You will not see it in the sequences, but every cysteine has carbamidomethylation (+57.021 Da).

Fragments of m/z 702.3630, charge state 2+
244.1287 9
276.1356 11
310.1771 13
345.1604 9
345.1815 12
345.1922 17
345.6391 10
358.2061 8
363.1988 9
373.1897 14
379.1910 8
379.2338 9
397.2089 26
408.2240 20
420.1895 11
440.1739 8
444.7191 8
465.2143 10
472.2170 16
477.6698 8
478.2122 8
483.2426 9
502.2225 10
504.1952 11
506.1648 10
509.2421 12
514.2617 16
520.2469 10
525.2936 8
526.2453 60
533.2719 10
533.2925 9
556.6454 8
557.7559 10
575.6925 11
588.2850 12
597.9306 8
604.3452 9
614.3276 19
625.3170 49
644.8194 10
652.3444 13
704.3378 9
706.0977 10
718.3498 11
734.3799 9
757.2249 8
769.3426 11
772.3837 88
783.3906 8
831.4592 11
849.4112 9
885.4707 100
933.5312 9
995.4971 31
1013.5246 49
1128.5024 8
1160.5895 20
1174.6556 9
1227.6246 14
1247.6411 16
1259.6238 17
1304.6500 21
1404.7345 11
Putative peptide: VGSFQLFVESYK, probability 99%
Molecular formula: C67H98N14O19 | Monoisotopic mass: 1402.7133 Da | Precursor error: -1.3 ppm | Intensity explained: 51% | Cleavages seen: 10 of 11 | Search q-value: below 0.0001 | Measured neutral mass: 1402.711 Da | Stretches of unproven order: Y11-K12
Fragment ions:
310.1771  y2
397.2089  y3
526.2453  y4
625.3170  y5
772.3837  y6
885.4707  y7
1013.5246  y8
1160.5895  y9
1247.6411  y10
1304.6500  y11
244.1287  b3
379.1910  y3-18
373.1897  b4-18
502.2225  b5-17
614.3276  b6-18
276.1356  int. FQ
420.1895  int. GSFQ

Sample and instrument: Taxon: Bos taurus. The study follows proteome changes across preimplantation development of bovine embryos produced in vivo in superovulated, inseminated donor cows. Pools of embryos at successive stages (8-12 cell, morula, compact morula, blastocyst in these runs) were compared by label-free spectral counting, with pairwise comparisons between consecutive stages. Proteolysis was carried out with trypsin. Source instrument: timsTOF Pro.